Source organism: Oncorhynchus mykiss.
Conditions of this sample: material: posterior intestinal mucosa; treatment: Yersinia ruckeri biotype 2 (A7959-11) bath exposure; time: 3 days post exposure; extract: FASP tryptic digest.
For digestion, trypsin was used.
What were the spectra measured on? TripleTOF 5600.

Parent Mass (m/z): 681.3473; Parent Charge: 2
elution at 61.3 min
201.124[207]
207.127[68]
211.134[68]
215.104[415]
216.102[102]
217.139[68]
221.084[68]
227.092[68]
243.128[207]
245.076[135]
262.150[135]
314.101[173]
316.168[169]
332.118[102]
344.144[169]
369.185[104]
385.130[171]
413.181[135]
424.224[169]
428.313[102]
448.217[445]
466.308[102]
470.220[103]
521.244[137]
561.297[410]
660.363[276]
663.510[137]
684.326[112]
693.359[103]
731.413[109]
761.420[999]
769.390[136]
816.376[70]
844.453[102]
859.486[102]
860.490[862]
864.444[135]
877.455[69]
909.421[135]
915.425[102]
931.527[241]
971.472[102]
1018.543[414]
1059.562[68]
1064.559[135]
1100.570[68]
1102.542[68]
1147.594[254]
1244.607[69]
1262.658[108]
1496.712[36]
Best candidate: VDESAVTVLWDK (prob. 99%)
Calculated mass: 1360.6874 Da
Intensity explained: 56%
Cleavages seen: 9 of 11
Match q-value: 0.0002
Source protein: Methionine adenosyltransferase 2 subunit beta (mat2b, A0A060Y9P2)
Residues: 188-199
Measured neutral mass: 1360.680 Da
Stretches of unproven order: V1-D2, D11-K12
Explained peaks:
761.420 → y6
860.490 → y7
448.217 → y3
215.104 → b2
1018.543 → y9
561.297 → y4
660.363 → y5
1147.594 → y10
931.527 → y8
201.124 → internal VT
344.144 → b3
245.076 → internal DE
684.326 → b7-H2O
1244.607 → y11-H2O
1100.570 → b10